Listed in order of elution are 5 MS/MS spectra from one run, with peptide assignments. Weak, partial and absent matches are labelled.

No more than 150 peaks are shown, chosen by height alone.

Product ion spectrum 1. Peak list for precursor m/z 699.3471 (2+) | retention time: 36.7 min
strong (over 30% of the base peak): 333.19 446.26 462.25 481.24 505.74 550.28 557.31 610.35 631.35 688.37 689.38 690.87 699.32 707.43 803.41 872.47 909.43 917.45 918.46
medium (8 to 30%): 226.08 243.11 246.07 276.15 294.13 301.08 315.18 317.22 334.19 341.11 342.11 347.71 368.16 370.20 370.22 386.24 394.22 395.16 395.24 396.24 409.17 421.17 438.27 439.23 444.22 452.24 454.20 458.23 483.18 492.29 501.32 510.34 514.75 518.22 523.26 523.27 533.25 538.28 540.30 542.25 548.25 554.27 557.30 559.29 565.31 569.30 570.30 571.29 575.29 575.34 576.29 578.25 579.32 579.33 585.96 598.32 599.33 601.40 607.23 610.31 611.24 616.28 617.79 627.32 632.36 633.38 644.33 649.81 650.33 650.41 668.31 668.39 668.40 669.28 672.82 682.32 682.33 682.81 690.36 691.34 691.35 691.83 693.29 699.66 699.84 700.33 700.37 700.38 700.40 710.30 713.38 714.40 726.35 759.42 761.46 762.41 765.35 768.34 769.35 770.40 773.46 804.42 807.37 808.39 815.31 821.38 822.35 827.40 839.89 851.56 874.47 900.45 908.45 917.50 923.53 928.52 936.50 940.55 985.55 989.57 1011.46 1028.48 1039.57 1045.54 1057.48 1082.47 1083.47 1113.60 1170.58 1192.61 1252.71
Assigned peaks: y2-18 = 315.18 | y2 = 333.19 | y2 13C = 334.19 | b3 = 370.20 | y3-17 = 444.22 | b4 = 481.24 | y8-18^2 = 505.74 | y8^2 = 514.75 | y9^2 = 571.29 | y4 = 575.29 | b5-17 = 578.25 | y5 = 688.37 | b6-17 = 693.29 | b6 = 710.30 | y6 = 803.41 | y7 = 917.45 | y7 13C = 918.46 | y8-17 = 1011.46 | y8 = 1028.48
Possible identities:
* QQIQ(-17.03)NDLNQWK: very low
* Q(-17.03)QIQNDLNQWK: very low
* QQ(-17.03)IQNDLNQWK: very low
The doubt is over which residue is modified.
Precursor neutral mass: 1396.680 Da

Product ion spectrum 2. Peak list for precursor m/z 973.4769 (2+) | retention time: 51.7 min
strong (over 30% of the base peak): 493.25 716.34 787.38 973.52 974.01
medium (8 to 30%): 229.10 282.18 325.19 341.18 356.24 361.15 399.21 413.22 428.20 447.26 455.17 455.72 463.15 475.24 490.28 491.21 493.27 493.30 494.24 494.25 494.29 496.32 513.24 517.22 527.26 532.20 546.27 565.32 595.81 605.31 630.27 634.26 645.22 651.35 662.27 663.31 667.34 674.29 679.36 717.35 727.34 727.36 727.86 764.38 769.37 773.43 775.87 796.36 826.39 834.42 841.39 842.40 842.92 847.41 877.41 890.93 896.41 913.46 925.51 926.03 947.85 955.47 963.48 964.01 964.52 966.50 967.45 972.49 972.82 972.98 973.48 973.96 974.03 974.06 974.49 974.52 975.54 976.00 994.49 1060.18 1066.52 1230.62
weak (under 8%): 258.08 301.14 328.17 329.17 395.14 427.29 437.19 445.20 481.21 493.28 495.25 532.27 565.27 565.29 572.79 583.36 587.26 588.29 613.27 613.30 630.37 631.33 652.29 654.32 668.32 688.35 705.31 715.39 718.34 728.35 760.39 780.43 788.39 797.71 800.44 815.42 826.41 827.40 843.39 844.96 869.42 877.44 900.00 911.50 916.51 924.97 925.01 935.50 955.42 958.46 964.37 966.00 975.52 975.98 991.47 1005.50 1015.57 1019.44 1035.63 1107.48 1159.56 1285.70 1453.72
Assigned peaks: PMV internal = 328.17 | b3 = 361.15 | APMV internal = 399.21 | APVC(+57.02) internal = 428.20 | y4 = 493.25 | b5-18 = 513.24 | b6 = 588.29 | a7 = 688.35 | b7 = 716.34 | b7 13C = 717.35 | b8-18 = 769.37 | b8 = 787.38 | b8 13C = 788.39 | b10 = 955.47 | y9 = 991.47 | y11 = 1159.56 | y12 = 1230.62 | b15 = 1453.72
Possible identities:
* LSC(+57.02)IGGQAPAPVC(+57.02)AAPMVF: high
Elemental formula: C85H136N22O24S3
Taxon: Homo sapiens
Precursor neutral mass: 1944.939 Da
Cleavage: one end was not made by the enzyme

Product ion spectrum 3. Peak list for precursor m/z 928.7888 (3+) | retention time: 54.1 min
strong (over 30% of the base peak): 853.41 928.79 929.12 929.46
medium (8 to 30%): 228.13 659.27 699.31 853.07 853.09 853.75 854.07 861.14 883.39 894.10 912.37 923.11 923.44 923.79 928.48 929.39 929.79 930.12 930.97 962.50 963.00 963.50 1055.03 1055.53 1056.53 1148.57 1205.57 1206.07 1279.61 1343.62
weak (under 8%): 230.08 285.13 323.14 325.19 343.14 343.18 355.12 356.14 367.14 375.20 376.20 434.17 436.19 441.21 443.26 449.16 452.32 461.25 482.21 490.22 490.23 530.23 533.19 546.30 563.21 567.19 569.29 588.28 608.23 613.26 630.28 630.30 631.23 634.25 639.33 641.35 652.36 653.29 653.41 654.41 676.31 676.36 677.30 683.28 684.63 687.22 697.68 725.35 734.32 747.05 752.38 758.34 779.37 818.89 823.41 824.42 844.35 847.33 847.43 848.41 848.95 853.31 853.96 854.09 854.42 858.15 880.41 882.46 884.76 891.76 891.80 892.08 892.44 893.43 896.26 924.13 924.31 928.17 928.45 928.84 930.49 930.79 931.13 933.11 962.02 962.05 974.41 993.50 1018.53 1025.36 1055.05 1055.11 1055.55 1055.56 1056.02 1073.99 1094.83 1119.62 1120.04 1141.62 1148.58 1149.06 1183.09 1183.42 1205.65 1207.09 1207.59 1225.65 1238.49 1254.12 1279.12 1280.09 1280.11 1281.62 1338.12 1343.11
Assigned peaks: no ion series assigned
Possible identities: unknown
Precursor neutral mass: 2783.345 Da

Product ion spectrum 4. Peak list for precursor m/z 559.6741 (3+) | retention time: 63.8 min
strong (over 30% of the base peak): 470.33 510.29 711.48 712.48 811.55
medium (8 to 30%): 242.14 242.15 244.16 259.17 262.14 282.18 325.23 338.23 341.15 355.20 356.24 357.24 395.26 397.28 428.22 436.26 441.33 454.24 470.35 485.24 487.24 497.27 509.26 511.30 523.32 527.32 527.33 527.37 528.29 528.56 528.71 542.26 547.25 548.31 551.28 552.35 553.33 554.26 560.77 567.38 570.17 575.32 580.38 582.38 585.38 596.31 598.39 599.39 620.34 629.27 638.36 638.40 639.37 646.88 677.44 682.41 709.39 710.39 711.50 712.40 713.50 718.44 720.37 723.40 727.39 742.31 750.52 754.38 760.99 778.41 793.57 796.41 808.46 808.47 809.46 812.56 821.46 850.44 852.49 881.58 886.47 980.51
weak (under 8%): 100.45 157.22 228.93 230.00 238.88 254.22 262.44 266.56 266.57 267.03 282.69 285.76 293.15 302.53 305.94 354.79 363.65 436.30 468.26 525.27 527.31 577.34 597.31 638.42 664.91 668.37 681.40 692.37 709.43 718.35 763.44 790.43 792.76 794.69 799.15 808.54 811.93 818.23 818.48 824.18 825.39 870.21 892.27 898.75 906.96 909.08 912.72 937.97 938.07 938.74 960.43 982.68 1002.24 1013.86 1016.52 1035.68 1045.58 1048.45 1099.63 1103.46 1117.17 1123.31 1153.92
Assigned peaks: y2 = 244.16 | y6^2 = 356.24 | y4 = 470.33 | b6 = 553.33 | y5 = 598.39 | y6 = 711.48 | y6 13C = 712.48 | b8-18 = 778.41 | b8 = 796.41 | y8 = 881.58
Possible identities:
* SAPLIADQAVLQLLPK: very low
* LHFIIGN(+0.98)GILRPGLR: very low
Precursor neutral mass: 1676.000 Da

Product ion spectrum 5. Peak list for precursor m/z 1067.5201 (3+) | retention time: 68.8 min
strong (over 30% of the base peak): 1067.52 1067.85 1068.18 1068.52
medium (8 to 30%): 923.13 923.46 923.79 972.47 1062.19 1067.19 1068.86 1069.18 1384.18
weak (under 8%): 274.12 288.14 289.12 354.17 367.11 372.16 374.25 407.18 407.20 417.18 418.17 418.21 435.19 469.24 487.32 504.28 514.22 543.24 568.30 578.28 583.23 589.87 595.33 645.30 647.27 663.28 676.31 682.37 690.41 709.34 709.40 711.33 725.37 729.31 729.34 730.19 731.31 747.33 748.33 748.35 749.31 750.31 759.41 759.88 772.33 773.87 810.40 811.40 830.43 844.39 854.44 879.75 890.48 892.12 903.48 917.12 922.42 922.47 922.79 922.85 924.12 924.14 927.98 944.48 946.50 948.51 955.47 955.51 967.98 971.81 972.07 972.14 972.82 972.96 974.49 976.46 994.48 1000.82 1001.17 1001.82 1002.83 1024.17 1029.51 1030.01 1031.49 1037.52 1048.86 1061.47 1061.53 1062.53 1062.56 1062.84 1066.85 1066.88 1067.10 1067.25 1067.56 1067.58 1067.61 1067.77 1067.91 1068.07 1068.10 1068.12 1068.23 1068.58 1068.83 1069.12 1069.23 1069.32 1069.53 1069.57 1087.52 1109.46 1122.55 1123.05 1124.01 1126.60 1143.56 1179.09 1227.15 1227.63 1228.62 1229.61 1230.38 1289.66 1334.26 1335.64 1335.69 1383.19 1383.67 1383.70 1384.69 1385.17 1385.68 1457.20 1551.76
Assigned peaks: y3 = 374.25 | a4 = 407.20 | b4-18 = 417.18 | b4 = 435.19 | b7 = 747.33 | b8 = 844.39 | y8 = 946.50 | y26^3 = 971.81 | y26^3 13C = 972.14 | y17^2 = 972.96 | y27^3 = 1000.82 | y18^2 = 1029.51 | y18^2 13C = 1030.01 | p-18^3 = 1061.53 | p^3 = 1067.52 | y20^2 = 1122.55 | y20^2 13C = 1123.05 | y21^2 = 1179.09 | y22^2 = 1227.63 | y25^2 = 1383.67 | y25^2 13C = 1384.18 | y25^2 13C2 = 1384.69 | y26^2 = 1457.20
Possible identities:
* AESFPNTPLADLGQ(+0.98)DVIC(+57.02)SHTEGLIC(+57.02)LNK: very low
* AESFPNTPLADLGQDVIC(+57.02)SHTEGLIC(+57.02)LN(+0.98)K: very low
The doubt is over which residue is modified.
Precursor neutral mass: 3199.538 Da

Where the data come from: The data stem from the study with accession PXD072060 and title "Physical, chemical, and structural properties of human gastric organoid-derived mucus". The study covers Homo sapiens and Sus scrofa domesticus. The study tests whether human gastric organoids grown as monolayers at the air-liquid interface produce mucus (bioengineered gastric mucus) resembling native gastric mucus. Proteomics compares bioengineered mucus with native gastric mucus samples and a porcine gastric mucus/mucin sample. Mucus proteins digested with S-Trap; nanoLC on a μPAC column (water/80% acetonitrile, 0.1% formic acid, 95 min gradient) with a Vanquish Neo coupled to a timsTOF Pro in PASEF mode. The digest was prepared with trypsin. Source instrument: Bruker Daltonics timsTOF series.